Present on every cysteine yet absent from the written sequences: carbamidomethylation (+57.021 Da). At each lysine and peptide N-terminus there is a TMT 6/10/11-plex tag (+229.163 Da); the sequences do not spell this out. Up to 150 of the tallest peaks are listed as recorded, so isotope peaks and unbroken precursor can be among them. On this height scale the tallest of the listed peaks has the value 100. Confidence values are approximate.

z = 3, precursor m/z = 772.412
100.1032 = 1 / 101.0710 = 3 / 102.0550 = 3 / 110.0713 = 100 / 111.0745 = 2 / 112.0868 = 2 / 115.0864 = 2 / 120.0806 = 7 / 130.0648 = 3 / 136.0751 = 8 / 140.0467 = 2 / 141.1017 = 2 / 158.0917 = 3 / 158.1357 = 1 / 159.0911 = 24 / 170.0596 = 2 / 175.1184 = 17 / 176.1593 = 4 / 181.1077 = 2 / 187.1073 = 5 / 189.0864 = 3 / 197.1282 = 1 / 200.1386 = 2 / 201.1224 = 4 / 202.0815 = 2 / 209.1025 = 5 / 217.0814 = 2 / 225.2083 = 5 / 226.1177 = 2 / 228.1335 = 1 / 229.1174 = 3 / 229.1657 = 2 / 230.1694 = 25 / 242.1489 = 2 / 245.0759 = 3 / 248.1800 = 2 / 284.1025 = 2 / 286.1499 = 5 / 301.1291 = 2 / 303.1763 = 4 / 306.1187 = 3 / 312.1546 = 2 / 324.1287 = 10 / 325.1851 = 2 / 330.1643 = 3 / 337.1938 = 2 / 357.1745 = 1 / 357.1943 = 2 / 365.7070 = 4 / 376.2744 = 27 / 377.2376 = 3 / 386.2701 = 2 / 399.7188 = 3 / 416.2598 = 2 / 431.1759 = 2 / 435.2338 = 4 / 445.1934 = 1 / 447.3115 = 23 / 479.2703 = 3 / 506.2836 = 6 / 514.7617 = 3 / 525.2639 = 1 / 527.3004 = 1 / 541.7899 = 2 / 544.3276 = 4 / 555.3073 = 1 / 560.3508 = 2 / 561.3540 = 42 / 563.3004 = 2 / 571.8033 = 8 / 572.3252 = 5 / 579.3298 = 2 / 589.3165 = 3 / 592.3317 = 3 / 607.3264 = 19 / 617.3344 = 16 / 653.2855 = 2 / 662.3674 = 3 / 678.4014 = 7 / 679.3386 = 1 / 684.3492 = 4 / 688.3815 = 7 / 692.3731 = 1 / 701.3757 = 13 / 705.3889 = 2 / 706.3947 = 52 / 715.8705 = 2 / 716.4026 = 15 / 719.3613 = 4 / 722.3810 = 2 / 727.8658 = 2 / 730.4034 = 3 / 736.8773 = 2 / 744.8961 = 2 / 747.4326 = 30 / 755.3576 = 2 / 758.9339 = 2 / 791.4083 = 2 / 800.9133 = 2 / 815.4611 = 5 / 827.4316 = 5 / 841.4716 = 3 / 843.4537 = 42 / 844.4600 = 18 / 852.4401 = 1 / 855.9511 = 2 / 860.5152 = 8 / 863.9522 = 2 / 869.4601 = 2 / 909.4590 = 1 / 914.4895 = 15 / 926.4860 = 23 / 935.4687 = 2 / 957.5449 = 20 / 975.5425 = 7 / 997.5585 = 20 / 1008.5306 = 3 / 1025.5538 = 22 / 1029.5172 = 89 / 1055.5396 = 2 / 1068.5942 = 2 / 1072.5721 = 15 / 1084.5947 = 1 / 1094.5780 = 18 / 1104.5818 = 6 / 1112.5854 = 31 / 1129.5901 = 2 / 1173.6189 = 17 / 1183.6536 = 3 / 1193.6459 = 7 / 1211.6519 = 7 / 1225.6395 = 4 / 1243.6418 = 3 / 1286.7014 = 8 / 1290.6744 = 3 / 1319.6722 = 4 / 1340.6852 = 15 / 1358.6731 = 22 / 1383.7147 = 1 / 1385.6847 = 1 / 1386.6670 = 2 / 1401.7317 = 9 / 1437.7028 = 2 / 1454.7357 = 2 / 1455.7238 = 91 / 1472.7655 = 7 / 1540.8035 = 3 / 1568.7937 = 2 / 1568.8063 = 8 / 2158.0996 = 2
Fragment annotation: 376.27 = y1 +K | 447.31 = y2 +A | 561.35 = y3 +N | 747.43 = y4 +W | 860.52 = y5 +L | 975.54 = y6 +D | 1104.58 = y7 +E | 1290.67 = y9 +SV | 386.27 = b1 +R | 701.38 = b4 +GEE | 399.72 = b5++ +P | 869.46 = b6 +A | 435.23 = b6++ | 926.49 = b7 +G | 1025.55 = b8 +V | 1112.59 = b9 +S | 1211.65 = b10 +V | 1340.69 = b11 +E | 1455.72 = b12 +D | 1568.81 = b13 +L | 544.33 = y3-NH3 | 730.40 = y4-NH3 | 365.71 = y4-NH3++ | 479.27 = y6-H2O++ | 555.31 = b3-NH3 | 684.35 = b4-NH3 | 852.44 = b6-NH3 | 909.46 = b7-NH3 | 1008.53 = b8-NH3 | 1094.58 = b9-H2O | 1193.65 = b10-H2O | 1437.70 = b12-H2O | 719.36 = b12-H2O++ | 841.47 = a6 | 997.56 = a8 | 1084.59 = a9 | 1183.65 = a10 | 1540.80 = a13 | 187.11 = int(VS) | 201.12 = int(VE-CO) | 217.08 = int(ED-CO) | 226.12 = int(PAG) | 228.13 = int(AGV) | 229.12 = int(VE) | 245.08 = int(ED) | 301.13 = int(WN) | 325.19 = int(PAGV) | 431.18 = int(SVED) | 102.06 = E immonium | 112.09 = R-NH3 immonium | 159.09 = W immonium | 230.17 = intact tag
Likeliest peptide: RGEEPAGVSVEDLWNAK
Estimated confidence: 90%
Mods: only the fixed ones | Calculated mass: 2314.2323 Da | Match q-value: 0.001 | Protein match: Sidoreflexin (NEMVEDRAFT_v1g246668, A7SPX2) | Protein positions: 52-68 | Organism: Nematostella vectensis | Precursor neutral mass: 2314.214 Da | Order not fixed by the main ion series: G2-E4

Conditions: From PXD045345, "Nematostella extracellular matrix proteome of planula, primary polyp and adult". organism=Nematostella vectensis. Experimental condition: material: decellularized mesoglea (extracellular matrix). Digested with trypsin. The mass spectrometer used for acquisition was Q Exactive.